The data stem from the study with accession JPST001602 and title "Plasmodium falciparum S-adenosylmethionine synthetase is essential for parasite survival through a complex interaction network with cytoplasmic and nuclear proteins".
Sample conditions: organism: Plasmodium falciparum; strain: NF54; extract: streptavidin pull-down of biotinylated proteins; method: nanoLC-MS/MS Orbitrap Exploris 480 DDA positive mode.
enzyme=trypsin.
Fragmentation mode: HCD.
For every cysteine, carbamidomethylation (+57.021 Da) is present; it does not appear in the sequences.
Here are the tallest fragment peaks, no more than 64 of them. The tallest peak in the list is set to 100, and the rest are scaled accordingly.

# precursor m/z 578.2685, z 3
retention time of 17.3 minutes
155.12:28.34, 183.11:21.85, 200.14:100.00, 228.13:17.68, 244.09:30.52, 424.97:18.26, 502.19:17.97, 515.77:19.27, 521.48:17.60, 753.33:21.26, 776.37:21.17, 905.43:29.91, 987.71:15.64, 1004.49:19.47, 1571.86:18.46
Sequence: NINEEEVEEEEKNK (probable, 90%)
Mods: none
Chemical formula: C70H113N19O32
Error: +2.2 ppm
Bonds covered: 4 of 13
Residues whose order the peaks leave open: N1-I2, N3-E6, E9-K14
Labelled peaks:
155.12:28.34 "none", 183.11:21.85 "none", 200.14:100.00 "a2", 228.13:17.68 "b2", 244.09:30.52 "NE internal", 424.97:18.26 "none", 502.19:17.97 "none", 515.77:19.27 "none", 521.48:17.60 "none", 753.33:21.26 "y12^2", 776.37:21.17 "y6", 905.43:29.91 "y7", 987.71:15.64 "none", 1004.49:19.47 "y8", 1571.86:18.46 "none"